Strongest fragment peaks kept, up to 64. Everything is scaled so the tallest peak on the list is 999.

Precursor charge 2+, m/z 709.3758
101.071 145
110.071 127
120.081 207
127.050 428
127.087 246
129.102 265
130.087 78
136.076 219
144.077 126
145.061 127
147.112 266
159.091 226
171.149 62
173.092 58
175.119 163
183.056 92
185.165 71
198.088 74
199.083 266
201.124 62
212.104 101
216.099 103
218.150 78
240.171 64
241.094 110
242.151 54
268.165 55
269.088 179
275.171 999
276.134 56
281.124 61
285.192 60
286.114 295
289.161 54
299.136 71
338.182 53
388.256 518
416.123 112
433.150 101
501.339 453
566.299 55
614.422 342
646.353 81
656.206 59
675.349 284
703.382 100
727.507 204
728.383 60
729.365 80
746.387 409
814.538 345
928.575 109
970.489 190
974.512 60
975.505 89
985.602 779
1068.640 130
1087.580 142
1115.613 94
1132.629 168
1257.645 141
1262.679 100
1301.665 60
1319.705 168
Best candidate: (cam)-NNM(ox)GNSLLLIGAK
Match confidence: 55%
Precursor neutral mass: 1416.737 Da
Interpreted peaks:
101.071 145 ?
110.071 127 ?
120.081 207 ?
127.050 428 ?
127.087 246 ?
129.102 265 y1-H2O
130.087 78 y1-NH3
136.076 219 ?
144.077 126 a1
145.061 127 ?
147.112 266 y1
159.091 226 ?
171.149 62 ?
173.092 58 ?
175.119 163 ?
183.056 92 ?
185.165 71 ?
198.088 74 ?
199.083 266 ?
201.124 62 y2-NH3
212.104 101 ?
216.099 103 ?
218.150 78 y2
240.171 64 ?
241.094 110 ?
242.151 54 internal IGA
268.165 55 ?
269.088 179 b2-NH3
275.171 999 y3
276.134 56 ?
281.124 61 ?
285.192 60 ?
286.114 295 b2
289.161 54 ?
299.136 71 ?
338.182 53 ?
388.256 518 y4
416.123 112 b3-NH3
433.150 101 b3
501.339 453 y5
566.299 55 ?
614.422 342 y6
646.353 81 ?
656.206 59 ?
675.349 284 ?
703.382 100 ?
727.507 204 y7
728.383 60 ?
729.365 80 ?
746.387 409 ?
814.538 345 y8
928.575 109 y9
970.489 190 ?
974.512 60 ?
975.505 89 ?
985.602 779 y10
1068.640 130 y11-CH4SO
1087.580 142 ?
1115.613 94 y11-NH3
1132.629 168 y11
1257.645 141 ?
1262.679 100 ?
1301.665 60 ?
1319.705 168 ?

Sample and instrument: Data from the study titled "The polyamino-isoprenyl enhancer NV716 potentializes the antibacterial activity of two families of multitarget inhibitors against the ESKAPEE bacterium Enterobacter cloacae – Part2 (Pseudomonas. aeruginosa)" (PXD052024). Sample source (organism): Pseudomonas aeruginosa BWHPSA046. Recorded for this sample: strain: PAO1; material: total cell lysate; extract: streptavidin enrichment of desthiobiotin-clicked proteins. The digestion used trypsin. These spectra were measured on Q Exactive Plus. The software merged each recognised isotope cluster into one peak at charge 1.